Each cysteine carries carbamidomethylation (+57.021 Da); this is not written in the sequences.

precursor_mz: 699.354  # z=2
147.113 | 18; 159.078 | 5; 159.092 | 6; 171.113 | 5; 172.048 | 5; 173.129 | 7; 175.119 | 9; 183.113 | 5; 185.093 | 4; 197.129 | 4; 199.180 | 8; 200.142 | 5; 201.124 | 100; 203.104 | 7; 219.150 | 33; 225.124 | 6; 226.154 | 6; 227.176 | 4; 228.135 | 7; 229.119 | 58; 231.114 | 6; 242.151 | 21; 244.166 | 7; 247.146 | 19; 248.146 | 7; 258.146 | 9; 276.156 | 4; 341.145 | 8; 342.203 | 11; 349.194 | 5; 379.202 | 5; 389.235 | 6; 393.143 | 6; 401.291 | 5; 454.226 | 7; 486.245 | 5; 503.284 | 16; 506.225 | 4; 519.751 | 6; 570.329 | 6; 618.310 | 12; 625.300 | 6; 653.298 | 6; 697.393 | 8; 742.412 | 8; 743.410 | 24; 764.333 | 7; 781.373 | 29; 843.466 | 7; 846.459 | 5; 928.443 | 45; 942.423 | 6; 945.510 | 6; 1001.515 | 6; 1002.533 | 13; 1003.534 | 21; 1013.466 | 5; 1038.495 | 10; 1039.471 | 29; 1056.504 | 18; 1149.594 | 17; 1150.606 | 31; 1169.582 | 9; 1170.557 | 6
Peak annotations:
ion	m/z
y1 +K	147.113
y2 +E	276.156
y3 +L	389.235
y4 +N	503.284
y5 +D	618.310
y6 +Y	781.373
y7 +F	928.443
y8 +Q	1056.504
y9 +L	1169.582
b2 +DL	229.119
b3 +L	342.203
y2-H2O	258.146
y8-H2O	1038.495
y8-NH3	1039.471
y8-H2O++	519.751
a2	201.124
LL-CO internal	199.180
LL internal	227.176
NL internal	228.135
LQ internal	242.151
YDN internal	393.143
YDNL internal	506.225
Plausible peptides: {"DLLQFYDNLEK": 0.99}
Elemental formula: C64H96N14O21
Calculated mass: 1396.6874 Da
Order not fixed by the main ion series: D1-L2

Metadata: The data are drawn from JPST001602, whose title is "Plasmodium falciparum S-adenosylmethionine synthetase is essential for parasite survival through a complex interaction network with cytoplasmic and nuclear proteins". Sample conditions: organism: Plasmodium falciparum; strain: NF54; extract: streptavidin pull-down of biotinylated proteins; method: nanoLC-MS/MS Orbitrap Exploris 480 DDA positive mode. The proteins were cleaved with trypsin. Peptide fragmentation: HCD.